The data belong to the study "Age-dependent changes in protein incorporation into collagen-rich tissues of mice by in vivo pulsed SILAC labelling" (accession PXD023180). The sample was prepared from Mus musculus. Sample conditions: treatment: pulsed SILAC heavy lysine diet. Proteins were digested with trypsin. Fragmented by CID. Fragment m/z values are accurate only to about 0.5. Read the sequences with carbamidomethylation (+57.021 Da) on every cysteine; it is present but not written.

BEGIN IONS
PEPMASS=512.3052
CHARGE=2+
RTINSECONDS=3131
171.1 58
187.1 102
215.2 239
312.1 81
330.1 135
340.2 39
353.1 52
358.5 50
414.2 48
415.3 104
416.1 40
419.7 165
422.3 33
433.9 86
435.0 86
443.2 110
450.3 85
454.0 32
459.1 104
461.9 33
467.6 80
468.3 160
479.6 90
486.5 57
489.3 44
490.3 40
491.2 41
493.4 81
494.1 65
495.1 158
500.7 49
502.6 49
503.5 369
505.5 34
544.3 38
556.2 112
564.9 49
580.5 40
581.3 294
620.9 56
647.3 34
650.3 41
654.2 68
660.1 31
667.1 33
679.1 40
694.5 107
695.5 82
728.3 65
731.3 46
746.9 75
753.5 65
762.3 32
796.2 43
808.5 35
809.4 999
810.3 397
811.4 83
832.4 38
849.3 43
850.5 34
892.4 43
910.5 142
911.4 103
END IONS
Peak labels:
353.1,y3
468.3,y4
581.3,y5
694.5,y6
809.4,y7
910.5,y8
215.2,b2
330.1,b3
443.2,b4
556.2,b5
450.3,y4-H2O
892.4,y8-H2O
312.1,b3-H2O
187.1,a2
415.3,a4
503.5,precursor-H2O^2+
810.3,y7 isotope
911.4,y8 isotope
Peptide call: ITDILDSIK(+6.02)
Chance of being right: 0.99
Modifications: a heavy SILAC label on K9
Calculated monoisotopic mass: 1022.5955 Da
Error: +0.3 ppm
Matched intensity: 58%
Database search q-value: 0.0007
Protein match: Carbonic anhydrase 13 (Ca13, Q9D6N1)
Position in protein: 161-169
Species: Mus musculus